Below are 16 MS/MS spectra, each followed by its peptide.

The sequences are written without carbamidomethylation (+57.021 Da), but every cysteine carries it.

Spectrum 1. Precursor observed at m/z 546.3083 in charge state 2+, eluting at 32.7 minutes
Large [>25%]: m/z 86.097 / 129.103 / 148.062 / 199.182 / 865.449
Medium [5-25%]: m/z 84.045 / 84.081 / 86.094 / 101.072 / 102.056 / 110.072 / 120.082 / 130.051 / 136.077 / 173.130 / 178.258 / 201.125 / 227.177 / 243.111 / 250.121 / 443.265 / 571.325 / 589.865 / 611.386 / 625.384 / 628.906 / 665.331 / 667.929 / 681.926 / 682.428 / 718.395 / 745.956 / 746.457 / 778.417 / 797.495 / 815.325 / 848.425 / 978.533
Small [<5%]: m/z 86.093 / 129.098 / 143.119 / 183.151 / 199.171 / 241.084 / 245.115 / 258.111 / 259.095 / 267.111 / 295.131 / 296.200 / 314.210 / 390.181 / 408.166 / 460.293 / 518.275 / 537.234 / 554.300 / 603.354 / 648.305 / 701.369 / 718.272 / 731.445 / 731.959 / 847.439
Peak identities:
  84.045 imm E-H2O
  84.081 imm K-NH3
  86.097 imm L/I
  101.072 imm Q
  102.056 imm E
  120.082 imm F
  130.051 y1-H2O
  148.062 y1
  173.130 int. IS-CO
  199.182 a2
  201.125 int. IS
  227.177 b2
  243.111 int. NQ
  295.131 y2
  296.200 b3-H2O
  314.210 b3
  390.181 int. NQF
  443.265 int. SLKN
  518.275 int. KNQF
  537.234 y4
  648.305 y5-NH3
  665.331 y5
  778.417 y6
  797.495 b7
  847.439 y7-H2O
  848.425 y7-NH3
  865.449 y7
  978.533 y8
Likeliest peptide: IISLKNQFE
Chance of being right: 99%
Modifications: none | Observed mass: 1090.602 Da

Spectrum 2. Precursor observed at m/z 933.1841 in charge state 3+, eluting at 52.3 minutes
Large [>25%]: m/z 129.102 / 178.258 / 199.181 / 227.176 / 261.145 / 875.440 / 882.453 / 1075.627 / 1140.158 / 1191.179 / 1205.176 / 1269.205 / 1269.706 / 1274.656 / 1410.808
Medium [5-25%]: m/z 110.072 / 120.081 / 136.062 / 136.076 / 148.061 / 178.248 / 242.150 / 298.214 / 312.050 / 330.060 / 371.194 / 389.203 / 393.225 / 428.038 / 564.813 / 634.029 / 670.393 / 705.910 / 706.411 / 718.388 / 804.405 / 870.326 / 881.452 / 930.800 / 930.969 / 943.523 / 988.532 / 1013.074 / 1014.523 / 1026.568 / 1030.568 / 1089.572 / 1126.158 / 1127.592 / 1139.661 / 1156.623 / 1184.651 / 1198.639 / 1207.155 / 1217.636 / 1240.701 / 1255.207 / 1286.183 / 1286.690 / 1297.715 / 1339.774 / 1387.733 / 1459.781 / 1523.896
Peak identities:
  136.076 imm Y
  148.061 y1
  199.181 a2
  227.176 b2
  242.150 int. QL
  261.145 y2
  298.214 b3
  371.194 y3-H2O
  389.203 y3
  670.393 b13++
  705.910 b14++
  706.411 b14++ iso1
  804.405 y6
  875.440 y7
  988.532 y8
  1030.568 b10
  1075.627 b21++
  1089.572 y9
  1139.661 b22++
  1140.158 b22++ iso1
  1198.639 y22-NH3++
  1205.176 b23++
  1207.155 y22++
  1217.636 y10
  1240.701 b12
  1269.205 b24++
  1269.706 b24++ iso1
  1274.656 y11
  1286.183 y24++
  1286.690 y24++ iso1
  1339.774 b13
  1387.733 y12
  1410.808 b14
  1523.896 b15
Likeliest peptide: LLASPAYRASPLVAIGQTLARQMQLE
Chance of being right: 99%
Modifications: none | Observed mass: 2796.530 Da

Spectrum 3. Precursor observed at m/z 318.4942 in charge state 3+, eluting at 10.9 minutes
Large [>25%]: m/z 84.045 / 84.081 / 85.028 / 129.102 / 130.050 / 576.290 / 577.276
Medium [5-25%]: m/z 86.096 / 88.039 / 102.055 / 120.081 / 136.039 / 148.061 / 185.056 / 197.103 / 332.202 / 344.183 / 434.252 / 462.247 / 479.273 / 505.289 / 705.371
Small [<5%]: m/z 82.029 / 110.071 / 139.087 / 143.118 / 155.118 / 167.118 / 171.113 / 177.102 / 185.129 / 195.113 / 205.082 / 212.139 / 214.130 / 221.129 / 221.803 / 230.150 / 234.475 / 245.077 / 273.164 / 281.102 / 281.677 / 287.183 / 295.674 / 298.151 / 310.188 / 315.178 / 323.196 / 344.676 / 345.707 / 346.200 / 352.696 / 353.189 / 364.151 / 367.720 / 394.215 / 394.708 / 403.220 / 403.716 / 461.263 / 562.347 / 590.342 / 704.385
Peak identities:
  84.045 imm E-H2O
  84.081 imm K-NH3
  88.039 imm D
  102.055 imm E
  120.081 imm F
  130.050 y1-H2O
  148.061 y1
  212.139 b2-H2O
  230.150 b2
  245.077 y2-H2O
  346.200 b6++
  394.708 b7-H2O++
  403.716 b7++
Likeliest peptide: TKGRTFDE
Chance of being right: 85%
Modifications: none | Observed mass: 952.461 Da

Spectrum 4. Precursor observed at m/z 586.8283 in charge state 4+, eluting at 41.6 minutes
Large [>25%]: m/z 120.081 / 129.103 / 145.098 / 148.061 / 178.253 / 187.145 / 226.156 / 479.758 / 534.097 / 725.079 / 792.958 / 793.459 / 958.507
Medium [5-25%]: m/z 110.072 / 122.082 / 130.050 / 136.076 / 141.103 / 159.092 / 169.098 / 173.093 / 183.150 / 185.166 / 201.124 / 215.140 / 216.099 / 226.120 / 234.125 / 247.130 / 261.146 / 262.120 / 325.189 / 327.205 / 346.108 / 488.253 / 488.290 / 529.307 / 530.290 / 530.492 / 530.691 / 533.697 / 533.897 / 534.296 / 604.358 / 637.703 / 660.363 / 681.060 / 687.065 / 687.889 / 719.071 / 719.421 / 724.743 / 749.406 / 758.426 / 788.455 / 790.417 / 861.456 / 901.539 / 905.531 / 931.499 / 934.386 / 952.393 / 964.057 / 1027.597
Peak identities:
  120.081 imm F
  130.050 y1-H2O
  145.098 a2
  148.061 y1
  159.092 imm W
  173.093 b2
  247.130 y2
  327.205 int. TPK
  637.703 y17+++
  660.363 y6
  687.889 y12++
  724.743 y19+++
  725.079 y19+++ iso1
  758.426 y20+++
  788.455 y7
  792.958 y14++
  793.459 y14++ iso1
  901.539 y8
  905.531 y16++
Likeliest peptide: ATNFTPKPITVSWLKDGKLVE
Chance of being right: 99%
Modifications: none | Observed mass: 2343.284 Da

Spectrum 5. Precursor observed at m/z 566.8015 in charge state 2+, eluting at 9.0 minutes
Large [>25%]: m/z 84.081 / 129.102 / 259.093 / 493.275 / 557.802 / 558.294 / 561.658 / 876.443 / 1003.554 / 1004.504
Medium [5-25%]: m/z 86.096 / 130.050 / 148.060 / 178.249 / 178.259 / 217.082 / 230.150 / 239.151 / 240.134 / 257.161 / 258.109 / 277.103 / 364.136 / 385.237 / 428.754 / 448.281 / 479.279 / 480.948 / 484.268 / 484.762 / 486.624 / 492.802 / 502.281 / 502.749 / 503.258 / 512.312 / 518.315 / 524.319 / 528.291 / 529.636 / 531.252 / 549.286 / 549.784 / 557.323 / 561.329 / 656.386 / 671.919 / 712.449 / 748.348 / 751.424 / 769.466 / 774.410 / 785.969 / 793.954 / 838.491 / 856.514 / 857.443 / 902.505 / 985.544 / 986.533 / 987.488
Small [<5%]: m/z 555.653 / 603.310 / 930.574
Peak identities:
  84.081 imm K-NH3
  86.096 imm L/I
  130.050 y1-H2O
  148.060 y1
  217.082 int. SE
  239.151 b2-H2O
  240.134 b2-NH3
  257.161 b2
  259.093 y2-H2O
  277.103 y2
  364.136 y3
  385.237 b6++
  428.754 b7++
  484.268 b8-H2O++
  484.762 b8-NH3++
  493.275 b8++
  528.291 int. QKRD
  557.802 precursor-H2O++
  558.294 precursor-NH3++
  656.386 b5
  748.348 y6
  769.466 b6
  838.491 b7-H2O
  876.443 y7
  985.544 b8
  1004.504 y8
Likeliest peptide: KQKRDLSEE
Chance of being right: 99%
Modifications: none | Observed mass: 1131.588 Da

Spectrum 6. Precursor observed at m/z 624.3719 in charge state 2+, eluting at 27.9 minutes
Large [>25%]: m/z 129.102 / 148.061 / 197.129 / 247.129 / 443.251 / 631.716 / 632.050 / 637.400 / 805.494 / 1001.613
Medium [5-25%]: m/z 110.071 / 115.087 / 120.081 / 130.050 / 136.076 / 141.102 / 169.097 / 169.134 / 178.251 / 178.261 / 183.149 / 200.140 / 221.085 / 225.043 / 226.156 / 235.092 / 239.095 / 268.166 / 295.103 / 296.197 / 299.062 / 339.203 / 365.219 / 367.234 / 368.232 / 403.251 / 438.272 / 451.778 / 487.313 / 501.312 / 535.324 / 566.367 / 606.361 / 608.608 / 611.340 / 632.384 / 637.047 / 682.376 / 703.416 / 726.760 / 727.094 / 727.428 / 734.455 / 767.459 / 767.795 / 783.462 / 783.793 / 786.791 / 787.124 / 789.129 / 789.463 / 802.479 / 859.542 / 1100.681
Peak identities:
  130.050 y1-H2O
  148.061 y1
  200.140 b2
  247.129 y2
  268.166 int. PAV
  296.197 int. PVV
  339.203 int. VAPA
  365.219 int. PAPV
  367.234 int. PAVV
  368.232 b4
  403.251 b9++
  438.272 int. PAVVA
  443.251 y4
  451.778 b10++
  501.312 b11++
  535.324 int. PAVVAP
  566.367 b6
  611.340 y6
  637.400 b7
  682.376 y7
  734.455 b8
  805.494 b9
  1001.613 b11
  1100.681 b12
Likeliest peptide: AKPAVVAPAPVVE
Chance of being right: 99%
Modifications: none | Observed mass: 1246.729 Da

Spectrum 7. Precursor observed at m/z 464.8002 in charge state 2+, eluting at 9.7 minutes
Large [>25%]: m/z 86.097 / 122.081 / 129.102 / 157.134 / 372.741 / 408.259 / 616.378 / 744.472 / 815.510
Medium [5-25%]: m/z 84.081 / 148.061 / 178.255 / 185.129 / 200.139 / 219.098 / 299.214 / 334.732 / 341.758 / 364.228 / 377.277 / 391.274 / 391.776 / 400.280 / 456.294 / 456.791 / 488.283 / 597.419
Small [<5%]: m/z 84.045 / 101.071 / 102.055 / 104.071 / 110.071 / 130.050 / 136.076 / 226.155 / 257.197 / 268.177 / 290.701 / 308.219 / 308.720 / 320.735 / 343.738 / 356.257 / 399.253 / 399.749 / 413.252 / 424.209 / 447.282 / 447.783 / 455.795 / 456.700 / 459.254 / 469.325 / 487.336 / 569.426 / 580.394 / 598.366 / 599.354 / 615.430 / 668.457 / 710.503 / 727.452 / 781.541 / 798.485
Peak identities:
  84.045 imm E-H2O
  84.081 imm K-NH3
  86.097 imm L/I
  102.055 imm E
  130.050 y1-H2O
  148.061 y1
  157.134 a2
  185.129 b2
  200.139 int. AK
  219.098 y2
  257.197 int. KK
  290.701 b5-NH3++
  299.214 b5++
  364.228 y6-NH3++
  372.741 y6++
  391.274 b7++
  399.253 y7-H2O++
  399.749 y7-NH3++
  408.259 y7++
  455.795 precursor-H2O++
  469.325 int. KRLA
  488.283 y4
  569.426 a5
  580.394 b5-NH3
  597.419 b5
  598.366 y5-H2O
  599.354 y5-NH3
  616.378 y5
  710.503 b6
  727.452 y6-NH3
  744.472 y6
  781.541 b7
  798.485 y7-NH3
  815.510 y7
Likeliest peptide: LAKKRLAE
Chance of being right: 99%
Modifications: none | Observed mass: 927.586 Da

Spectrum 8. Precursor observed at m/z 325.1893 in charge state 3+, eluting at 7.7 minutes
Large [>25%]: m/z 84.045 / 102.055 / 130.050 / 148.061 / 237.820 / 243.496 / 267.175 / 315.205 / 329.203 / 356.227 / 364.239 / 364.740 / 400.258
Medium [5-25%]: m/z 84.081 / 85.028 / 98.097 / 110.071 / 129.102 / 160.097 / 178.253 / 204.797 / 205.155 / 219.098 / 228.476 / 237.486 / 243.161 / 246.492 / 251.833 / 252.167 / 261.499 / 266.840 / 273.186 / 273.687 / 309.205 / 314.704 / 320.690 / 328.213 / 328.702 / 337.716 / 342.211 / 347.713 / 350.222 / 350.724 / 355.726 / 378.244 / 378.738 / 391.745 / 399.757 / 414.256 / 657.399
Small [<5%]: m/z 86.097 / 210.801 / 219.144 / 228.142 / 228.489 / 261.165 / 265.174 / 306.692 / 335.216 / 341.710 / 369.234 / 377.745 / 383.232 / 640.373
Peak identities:
  84.045 imm E-H2O
  84.081 imm K-NH3
  102.055 imm E
  130.050 y1-H2O
  148.061 y1
  219.098 y2
  328.702 b5++
  369.234 b6-H2O++
Likeliest peptide: RRKSQVAE
Chance of being right: 90%
Modifications: none | Observed mass: 972.546 Da

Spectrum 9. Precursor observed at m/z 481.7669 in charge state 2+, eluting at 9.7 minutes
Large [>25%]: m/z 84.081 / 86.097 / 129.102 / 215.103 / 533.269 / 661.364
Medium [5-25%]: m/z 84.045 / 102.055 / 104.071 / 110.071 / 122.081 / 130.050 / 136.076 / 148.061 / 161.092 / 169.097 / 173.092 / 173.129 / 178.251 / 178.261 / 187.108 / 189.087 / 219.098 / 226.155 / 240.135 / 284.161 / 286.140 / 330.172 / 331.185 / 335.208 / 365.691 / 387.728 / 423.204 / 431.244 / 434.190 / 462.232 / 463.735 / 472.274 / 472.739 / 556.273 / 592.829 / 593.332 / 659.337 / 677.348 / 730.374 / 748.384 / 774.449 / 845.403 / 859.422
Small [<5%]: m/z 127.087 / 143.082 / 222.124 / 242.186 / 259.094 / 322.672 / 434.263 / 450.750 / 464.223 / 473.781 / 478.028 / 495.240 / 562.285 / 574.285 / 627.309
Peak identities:
  84.045 imm E-H2O
  84.081 imm K-NH3
  86.097 imm L/I
  102.055 imm E
  130.050 y1-H2O
  148.061 y1
  161.092 a2
  189.087 b2
  284.161 b3-H2O
  322.672 y6-NH3++
  331.185 y6++
  387.728 y7++
  431.244 y8++
  462.232 y4
  533.269 y5
  661.364 y6
  774.449 y7
Likeliest peptide: TSIKAARSE
Chance of being right: 99%
Modifications: none | Observed mass: 961.519 Da

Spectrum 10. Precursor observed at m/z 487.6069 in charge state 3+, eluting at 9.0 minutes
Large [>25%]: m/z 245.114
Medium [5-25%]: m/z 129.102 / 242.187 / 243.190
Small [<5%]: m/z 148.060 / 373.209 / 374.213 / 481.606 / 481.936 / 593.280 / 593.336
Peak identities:
  148.060 y1
  481.606 precursor-H2O+++
  481.936 precursor-NH3+++
  593.280 y5
  593.336 b10++
Likeliest peptide: QERKKVVDTTKE
Chance of being right: 90%
Modifications: none | Observed mass: 1459.799 Da

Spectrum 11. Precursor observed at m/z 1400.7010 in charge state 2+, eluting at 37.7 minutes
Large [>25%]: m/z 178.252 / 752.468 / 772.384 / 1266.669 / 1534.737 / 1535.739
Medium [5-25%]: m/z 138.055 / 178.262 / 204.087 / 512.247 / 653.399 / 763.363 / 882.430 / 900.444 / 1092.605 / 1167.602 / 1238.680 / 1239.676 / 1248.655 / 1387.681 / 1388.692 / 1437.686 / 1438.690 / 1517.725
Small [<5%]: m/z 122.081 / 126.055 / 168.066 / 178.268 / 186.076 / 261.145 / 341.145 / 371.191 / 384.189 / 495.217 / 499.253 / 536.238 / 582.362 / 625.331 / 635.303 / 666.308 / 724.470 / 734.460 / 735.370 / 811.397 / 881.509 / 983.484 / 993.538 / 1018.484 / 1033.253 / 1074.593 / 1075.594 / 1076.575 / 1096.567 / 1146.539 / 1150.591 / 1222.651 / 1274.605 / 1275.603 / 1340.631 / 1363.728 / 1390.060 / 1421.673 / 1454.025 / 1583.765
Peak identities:
  261.145 y2
  341.145 int. PNE
  371.191 y3-H2O
  384.189 int. QPSA
  499.253 y4-H2O
  512.247 int. PSAQQ
  536.238 int. PPPED
  582.362 int. PKAATL
  625.331 b13-NH3++
  635.303 int. PPPEDV
  666.308 int. PPEDVQ
  772.384 y7
  811.397 b8
  882.430 b9
  900.444 y8
  983.484 b10
  1096.567 b11
  1167.602 b12
  1238.680 a13
  1239.676 a13 iso1
  1248.655 b13-H2O
  1266.669 b13
  1340.631 y12
  1363.728 b14
  1437.686 y13
  1438.690 y13 iso1
  1517.725 y14-NH3
  1534.737 y14
  1535.739 y14 iso1
Likeliest peptide: SSPNEPKAATLAVPPPEDVQPSAQQLE
Chance of being right: 90%
Modifications: none | Observed mass: 2799.387 Da

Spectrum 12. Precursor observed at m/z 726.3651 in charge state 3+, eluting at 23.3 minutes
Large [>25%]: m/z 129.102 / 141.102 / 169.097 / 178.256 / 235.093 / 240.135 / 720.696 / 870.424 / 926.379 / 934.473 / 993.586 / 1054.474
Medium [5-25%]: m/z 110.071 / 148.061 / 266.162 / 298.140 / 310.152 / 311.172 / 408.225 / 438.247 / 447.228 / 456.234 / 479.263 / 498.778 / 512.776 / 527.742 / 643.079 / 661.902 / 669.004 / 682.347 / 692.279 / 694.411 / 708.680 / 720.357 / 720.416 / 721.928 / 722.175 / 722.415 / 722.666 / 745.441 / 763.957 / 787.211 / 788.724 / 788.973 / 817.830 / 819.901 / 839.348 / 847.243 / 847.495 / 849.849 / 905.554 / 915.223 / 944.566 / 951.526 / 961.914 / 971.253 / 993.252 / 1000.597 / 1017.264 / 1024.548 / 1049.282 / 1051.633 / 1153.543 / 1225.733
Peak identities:
  110.071 imm H
  310.152 b3
  438.247 b4
  447.228 b9-H2O++
  456.234 b9++
  512.776 b10++
  527.742 y8++
  669.004 y17+++
  682.347 y11++
  692.279 y5
  720.357 precursor-H2O+++
  720.696 precursor-NH3+++
  819.901 y14++
  839.348 y6
  870.424 y15++
  926.379 y7
  934.473 y16++
  1024.548 b10
  1054.474 y8
  1153.543 y9
Likeliest peptide: ATHKTSTSPIVKSFNRNEC
Chance of being right: 99%
Modifications: only the fixed ones | Observed mass: 2176.073 Da

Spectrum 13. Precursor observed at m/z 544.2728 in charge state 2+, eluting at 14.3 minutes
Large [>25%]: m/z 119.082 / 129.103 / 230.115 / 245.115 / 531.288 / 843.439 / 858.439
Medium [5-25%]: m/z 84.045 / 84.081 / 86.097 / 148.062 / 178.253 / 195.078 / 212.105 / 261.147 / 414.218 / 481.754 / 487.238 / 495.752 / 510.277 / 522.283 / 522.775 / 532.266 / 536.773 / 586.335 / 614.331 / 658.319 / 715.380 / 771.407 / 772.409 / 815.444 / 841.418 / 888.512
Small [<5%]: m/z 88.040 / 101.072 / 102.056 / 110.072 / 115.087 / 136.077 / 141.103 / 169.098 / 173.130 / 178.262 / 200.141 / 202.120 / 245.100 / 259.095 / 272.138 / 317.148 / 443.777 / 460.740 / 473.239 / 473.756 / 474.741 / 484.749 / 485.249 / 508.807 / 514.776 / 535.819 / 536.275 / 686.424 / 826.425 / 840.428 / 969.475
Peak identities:
  84.045 imm E-H2O
  86.097 imm L/I
  101.072 imm Q
  102.056 imm E
  148.062 y1
  202.120 a2
  212.105 b2-H2O
  230.115 b2
  245.115 y2
  317.148 b3
  484.749 y8-H2O++
  485.249 y8-H2O++ iso1
  586.335 b5
  658.319 y5
  715.380 b6
  771.407 y6
  815.444 a7
  840.428 y7-H2O
  841.418 y7-NH3
  843.439 b7
  858.439 y7
  969.475 y8-NH3
Likeliest peptide: TQSLREQPE
Chance of being right: 99%
Modifications: none | Observed mass: 1086.531 Da

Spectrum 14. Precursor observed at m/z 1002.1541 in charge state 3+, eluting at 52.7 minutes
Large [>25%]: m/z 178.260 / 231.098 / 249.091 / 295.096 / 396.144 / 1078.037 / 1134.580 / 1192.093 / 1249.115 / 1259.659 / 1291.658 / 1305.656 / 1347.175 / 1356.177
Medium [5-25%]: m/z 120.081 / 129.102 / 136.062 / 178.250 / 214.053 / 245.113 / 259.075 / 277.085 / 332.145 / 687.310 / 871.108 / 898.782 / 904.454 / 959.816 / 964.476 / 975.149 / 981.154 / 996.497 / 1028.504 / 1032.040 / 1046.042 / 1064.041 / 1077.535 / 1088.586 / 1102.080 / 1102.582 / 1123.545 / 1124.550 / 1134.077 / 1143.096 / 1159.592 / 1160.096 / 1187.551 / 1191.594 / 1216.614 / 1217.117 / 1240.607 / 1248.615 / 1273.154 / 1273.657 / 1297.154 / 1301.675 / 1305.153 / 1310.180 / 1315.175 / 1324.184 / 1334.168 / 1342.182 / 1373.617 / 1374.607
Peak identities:
  231.098 y2-CH4SO
  249.091 a2
  259.075 b2-H2O
  277.085 b2
  295.096 y2
  332.145 y3-CH4SO
  396.144 y3
  687.310 b12++
  1077.535 b19++
  1123.545 b10-CH4SO
  1124.550 b10-CH4SO iso1
  1134.077 b20++
  1187.551 b10
  1191.594 b21++
  1216.614 y10-H2O
  1248.615 b22++
  1291.658 y23-H2O++
  1305.153 b23++
  1347.175 b24-NH3++
  1356.177 y24-NH3++
  1373.617 b12
Likeliest peptide: M[Oxidation]EQNLRQGVDADINGLRQVLDNLTM[Oxidation]E
Chance of being right: 90%
Modifications: oxidation on M1 and oxidation on M25 | Observed mass: 3003.440 Da

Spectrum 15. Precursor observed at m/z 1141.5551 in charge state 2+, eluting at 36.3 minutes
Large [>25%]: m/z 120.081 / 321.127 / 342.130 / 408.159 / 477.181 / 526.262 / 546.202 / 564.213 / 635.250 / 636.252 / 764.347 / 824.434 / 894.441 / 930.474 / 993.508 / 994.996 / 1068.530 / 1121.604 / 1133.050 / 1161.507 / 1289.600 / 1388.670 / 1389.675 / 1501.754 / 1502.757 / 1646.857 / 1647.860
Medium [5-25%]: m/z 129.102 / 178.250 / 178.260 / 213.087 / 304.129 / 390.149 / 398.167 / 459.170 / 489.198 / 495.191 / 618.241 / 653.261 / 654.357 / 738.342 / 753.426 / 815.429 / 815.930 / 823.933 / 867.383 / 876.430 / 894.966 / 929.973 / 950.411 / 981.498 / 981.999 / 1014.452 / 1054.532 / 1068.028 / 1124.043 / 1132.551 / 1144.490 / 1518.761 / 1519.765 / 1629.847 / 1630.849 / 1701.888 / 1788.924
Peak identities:
  120.081 imm F
  213.087 int. PD
  321.127 b2
  342.130 int. PDE
  390.149 b3-H2O
  398.167 int. PNGE
  408.159 b3
  477.181 b4-H2O
  489.198 int. PDEF
  495.191 b4
  526.262 int. PNGEK
  564.213 b5-H2O
  618.241 y5-H2O
  635.250 b6-H2O
  636.252 y5
  653.261 b6
  764.347 y6
  815.429 y14++
  815.930 y14++ iso1
  823.933 b15++
  876.430 b8-H2O
  894.441 b8
  929.973 b17++
  950.411 y8
  981.498 y18++
  981.999 y18++ iso1
  993.508 b9
  1068.028 b19++
  1121.604 b10
  1132.551 precursor-H2O++
  1133.050 precursor-NH3++
  1144.490 y10-NH3
  1161.507 y10
  1289.600 y11
  1388.670 y12
  1389.675 y12 iso1
  1501.754 y13
  1502.757 y13 iso1
  1518.761 b14
  1519.765 b14 iso1
  1629.847 y14
  1630.849 y14 iso1
  1646.857 b15
  1647.860 b15 iso1
Likeliest peptide: [Acetyl]-MFSSSAKIVKPNGEKPDEFE
Chance of being right: 99%
Modifications: acetylation on the N-terminus | Observed mass: 2281.096 Da

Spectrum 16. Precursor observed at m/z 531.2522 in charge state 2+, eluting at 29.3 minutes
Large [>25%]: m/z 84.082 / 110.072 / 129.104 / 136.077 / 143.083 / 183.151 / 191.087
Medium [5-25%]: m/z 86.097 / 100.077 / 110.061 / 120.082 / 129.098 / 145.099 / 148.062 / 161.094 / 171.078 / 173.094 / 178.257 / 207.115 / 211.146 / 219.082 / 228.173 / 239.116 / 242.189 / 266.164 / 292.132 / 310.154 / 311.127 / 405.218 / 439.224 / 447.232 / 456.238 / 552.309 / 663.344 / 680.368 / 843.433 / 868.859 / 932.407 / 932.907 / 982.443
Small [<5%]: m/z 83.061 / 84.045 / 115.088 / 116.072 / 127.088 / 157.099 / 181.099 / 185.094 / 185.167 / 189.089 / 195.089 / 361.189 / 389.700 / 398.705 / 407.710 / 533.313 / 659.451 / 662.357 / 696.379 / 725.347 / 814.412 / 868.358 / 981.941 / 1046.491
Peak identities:
  84.045 imm E-H2O
  84.082 imm K-NH3
  86.097 imm L/I
  136.077 imm Y
  148.062 y1
  191.087 a2
  219.082 b2
  311.127 y2
  405.218 int. YQI
  439.224 y3
  533.313 int. YQIK
  552.309 y4
  662.357 y5-H2O
  663.344 y5-NH3
  680.368 y5
  843.433 y6
Likeliest peptide: SMYQIKYE
Chance of being right: 99%
Modifications: none | Observed mass: 1060.490 Da

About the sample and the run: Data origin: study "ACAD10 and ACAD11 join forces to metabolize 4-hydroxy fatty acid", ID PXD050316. organism=Homo sapiens. Conditions of this sample: material: cell lysate affinity pull-down; extract: anti-HA pull-down. Peptides were produced with Glu-C as the protease. Data were collected with HCD fragmentation on Orbitrap Fusion Lumos.